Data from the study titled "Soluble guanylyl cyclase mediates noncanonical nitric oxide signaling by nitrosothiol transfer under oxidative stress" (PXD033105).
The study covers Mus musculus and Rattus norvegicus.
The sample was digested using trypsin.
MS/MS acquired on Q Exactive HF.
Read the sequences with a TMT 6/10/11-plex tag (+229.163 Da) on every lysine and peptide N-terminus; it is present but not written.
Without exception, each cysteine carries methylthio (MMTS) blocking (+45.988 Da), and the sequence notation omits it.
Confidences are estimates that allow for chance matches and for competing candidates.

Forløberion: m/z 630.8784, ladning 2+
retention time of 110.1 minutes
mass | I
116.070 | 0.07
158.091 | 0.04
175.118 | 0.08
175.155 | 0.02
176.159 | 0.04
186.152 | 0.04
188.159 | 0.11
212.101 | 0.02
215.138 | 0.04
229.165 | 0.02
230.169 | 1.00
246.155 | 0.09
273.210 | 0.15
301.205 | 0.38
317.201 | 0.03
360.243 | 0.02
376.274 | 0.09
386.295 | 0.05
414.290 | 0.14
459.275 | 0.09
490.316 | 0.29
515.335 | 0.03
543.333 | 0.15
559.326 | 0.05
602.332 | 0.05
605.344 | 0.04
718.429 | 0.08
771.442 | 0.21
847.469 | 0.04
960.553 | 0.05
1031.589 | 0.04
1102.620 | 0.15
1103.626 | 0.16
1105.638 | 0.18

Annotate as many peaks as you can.
230.169 → whole tag
273.210 → a(1)
301.205 → b(1)
376.274 → y(1)
386.295 → a(2)
414.290 → b(2)
490.316 → y(2)
515.335 → a(3)
543.333 → b(3)
605.344 → y(3)
718.429 → y(4)
771.442 → b(5)
847.469 → y(5)
960.553 → y(6)

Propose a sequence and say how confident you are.
AIEIDNK
Probability: 0.99
Other candidates: nothing close

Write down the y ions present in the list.
y1, y2, y3, y4, y5 and y6.

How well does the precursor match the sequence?
The error is -5.4 ppm relative to the theoretical m/z of 630.8818.